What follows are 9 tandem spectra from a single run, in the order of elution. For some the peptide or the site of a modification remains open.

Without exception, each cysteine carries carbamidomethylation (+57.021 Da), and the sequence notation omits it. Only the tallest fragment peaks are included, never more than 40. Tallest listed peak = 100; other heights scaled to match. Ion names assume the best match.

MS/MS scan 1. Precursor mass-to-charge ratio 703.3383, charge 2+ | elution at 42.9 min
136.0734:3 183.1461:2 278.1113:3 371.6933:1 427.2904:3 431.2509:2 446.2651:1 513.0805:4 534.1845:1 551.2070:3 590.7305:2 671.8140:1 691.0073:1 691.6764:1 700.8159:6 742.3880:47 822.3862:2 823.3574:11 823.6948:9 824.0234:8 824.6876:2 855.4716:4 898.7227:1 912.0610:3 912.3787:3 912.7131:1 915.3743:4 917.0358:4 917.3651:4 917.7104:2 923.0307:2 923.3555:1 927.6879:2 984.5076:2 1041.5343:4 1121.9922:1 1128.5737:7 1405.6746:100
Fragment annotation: 742.3880 y6; 371.6933 y6^2; 855.4716 y7; 984.5076 y8; 1041.5343 y9; 1128.5737 y10; 278.1113 b2; 551.2070 b5; 534.1845 b5-NH3; 1405.6746 precursor; 136.0734 imm Y
Hits:
  YNSGEIPQDNIR (confidence 90%)
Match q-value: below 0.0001; Measured neutral mass: 1404.662 Da; Stretches of unproven order: Y1-N2, P7-R12

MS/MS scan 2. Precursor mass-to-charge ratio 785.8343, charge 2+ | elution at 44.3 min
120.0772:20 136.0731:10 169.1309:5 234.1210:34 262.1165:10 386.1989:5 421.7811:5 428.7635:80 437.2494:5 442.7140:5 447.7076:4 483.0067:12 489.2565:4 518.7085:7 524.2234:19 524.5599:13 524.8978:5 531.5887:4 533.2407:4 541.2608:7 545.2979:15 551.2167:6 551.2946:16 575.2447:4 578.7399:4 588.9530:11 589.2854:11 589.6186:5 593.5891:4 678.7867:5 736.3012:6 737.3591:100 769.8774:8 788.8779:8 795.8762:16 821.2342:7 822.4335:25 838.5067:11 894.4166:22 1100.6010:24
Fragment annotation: 551.2167 y4; 578.7399 y9^2; 678.7867 y11^2; 736.3012 b7; 136.0731 imm Y
Hits:
  VDEAASYFHCTDR (confidence 90%)
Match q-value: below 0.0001; Measured neutral mass: 1569.654 Da; Stretches of unproven order: V1-D2, E3-A4, A5-Y7, F8-H9, C10-R13

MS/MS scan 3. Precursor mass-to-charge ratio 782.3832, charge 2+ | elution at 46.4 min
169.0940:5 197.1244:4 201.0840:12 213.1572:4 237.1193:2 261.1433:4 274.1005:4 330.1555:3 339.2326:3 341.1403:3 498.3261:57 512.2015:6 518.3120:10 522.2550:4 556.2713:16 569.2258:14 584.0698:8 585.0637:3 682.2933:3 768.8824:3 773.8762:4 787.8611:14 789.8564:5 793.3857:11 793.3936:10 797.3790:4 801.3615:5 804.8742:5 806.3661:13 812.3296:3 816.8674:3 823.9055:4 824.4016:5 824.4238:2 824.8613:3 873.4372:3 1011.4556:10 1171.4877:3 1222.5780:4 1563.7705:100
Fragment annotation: 873.4372 y7; 1222.5780 y10; 213.1572 b2; 773.8762 precursor-NH3^2; 1563.7705 precursor
Hits:
  VIEGYEEQDVINR (confidence 90%)
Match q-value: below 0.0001; Measured neutral mass: 1562.752 Da; Stretches of unproven order: V1-I2, G4-E6, E7-R13

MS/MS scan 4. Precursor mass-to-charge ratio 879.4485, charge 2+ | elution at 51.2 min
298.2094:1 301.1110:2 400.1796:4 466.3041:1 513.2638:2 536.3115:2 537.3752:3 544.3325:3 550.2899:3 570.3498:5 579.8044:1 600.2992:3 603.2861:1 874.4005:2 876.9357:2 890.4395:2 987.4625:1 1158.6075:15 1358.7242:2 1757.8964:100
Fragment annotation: 1158.6075 y12; 579.8044 y12^2; 1358.7242 y14; 301.1110 b3; 400.1796 b4; 513.2638 b5; 600.2992 b6; 1757.8964 precursor
Hits:
  NGEVISPPEGSGSISSLK (confidence 60%)
  something else (confidence 40%)
Measured neutral mass: 1756.882 Da

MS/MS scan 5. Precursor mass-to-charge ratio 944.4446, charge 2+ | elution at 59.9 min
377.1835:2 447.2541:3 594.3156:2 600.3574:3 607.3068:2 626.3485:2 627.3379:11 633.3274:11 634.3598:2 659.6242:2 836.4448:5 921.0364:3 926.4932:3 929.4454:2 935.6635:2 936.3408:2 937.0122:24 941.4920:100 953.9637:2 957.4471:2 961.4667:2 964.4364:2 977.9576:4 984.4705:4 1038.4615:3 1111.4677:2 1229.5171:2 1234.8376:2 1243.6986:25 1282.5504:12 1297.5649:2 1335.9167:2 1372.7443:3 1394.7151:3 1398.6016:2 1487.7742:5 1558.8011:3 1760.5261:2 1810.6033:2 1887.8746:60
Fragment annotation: 1111.4677 y9; 1297.5649 y11; 1398.6016 y12; 377.1835 b3; 1887.8746 precursor
Hits:
  VYNLTSVDMVYEDDPK (confidence 90%)
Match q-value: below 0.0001; Measured neutral mass: 1886.875 Da; Stretches of unproven order: V1-N3, S6-V7, D8-K16

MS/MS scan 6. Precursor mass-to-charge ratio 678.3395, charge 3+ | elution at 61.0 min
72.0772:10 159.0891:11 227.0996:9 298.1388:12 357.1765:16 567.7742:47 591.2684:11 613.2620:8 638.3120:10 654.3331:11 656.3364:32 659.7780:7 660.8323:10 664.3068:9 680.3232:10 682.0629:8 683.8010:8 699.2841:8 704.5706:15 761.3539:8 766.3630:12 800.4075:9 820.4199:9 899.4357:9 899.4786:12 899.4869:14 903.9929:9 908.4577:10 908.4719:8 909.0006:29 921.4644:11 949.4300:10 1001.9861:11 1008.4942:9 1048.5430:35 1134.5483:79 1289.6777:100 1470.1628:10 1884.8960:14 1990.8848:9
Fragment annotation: 591.2684 y5; 908.4577 y8; 1134.5483 y10; 567.7742 y10^2; 800.4075 b8; 899.4869 b9; 298.1388 int PEA
Hits:
  VASNVDTIVPEAVFSDQNK (confidence 60%)
  something else (confidence 40%)
Measured neutral mass: 2031.997 Da

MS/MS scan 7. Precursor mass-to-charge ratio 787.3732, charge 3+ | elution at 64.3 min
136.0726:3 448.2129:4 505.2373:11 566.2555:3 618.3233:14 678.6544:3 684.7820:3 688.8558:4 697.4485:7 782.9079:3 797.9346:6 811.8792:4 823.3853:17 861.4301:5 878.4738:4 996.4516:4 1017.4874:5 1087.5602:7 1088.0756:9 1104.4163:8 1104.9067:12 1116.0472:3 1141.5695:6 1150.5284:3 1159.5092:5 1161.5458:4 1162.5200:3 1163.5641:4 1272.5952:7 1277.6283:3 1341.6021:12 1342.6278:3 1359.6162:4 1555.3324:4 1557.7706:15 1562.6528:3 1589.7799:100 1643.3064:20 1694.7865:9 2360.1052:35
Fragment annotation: 448.2129 y4; 505.2373 y5; 618.3233 y6; 878.4738 y8; 861.4301 y8-NH3; 2360.1052 precursor
Hits:
  LQYVGEDPTDSGGYFIIGGSER (confidence 60%)
  something else (confidence 40%)
Measured neutral mass: 2359.098 Da

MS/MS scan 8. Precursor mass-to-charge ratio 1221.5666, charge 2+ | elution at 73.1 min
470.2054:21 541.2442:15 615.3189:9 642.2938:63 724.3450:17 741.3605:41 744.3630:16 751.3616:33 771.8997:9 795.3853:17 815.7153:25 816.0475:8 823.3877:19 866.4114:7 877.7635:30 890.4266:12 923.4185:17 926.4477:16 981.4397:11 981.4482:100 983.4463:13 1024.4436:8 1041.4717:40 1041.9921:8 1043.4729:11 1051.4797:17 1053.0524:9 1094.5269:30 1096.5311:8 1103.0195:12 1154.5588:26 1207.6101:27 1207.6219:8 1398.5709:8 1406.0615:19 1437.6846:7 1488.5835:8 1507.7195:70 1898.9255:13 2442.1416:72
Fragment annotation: 923.4185 y8; 1051.4797 y9; 615.3189 b5; 2442.1416 precursor
Hits:
  MQELICNIEFLQEGDEFQAK (confidence 60%)
  PEGQEQSQVAEKPVEDESRGSR (confidence 10%)
  something else (confidence 30%)
Different peptides fit this precursor.
Measured neutral mass: 2441.119 Da

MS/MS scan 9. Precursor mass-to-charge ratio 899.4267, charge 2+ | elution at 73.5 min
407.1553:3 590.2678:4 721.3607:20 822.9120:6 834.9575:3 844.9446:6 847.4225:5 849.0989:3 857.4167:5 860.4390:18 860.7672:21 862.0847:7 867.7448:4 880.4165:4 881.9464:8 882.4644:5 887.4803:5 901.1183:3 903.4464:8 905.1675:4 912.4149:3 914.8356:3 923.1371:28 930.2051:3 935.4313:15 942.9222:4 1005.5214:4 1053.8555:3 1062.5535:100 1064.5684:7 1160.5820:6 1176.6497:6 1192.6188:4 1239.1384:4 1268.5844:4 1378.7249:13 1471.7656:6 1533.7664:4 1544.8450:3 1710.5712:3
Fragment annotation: 1005.5214 y9; 407.1553 b3
Hits:
  NEYAEWEISLMDGIK (confidence 60%)
  something else (confidence 40%)
Measured neutral mass: 1796.839 Da

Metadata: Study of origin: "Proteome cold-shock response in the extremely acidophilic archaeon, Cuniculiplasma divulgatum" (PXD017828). This one is from Cuniculiplasma divulgatum. Conditions of this sample: strain: S5 (JCM 30642T); material: cells; medium: modified DSMZ medium 88. The digest was prepared with trypsin.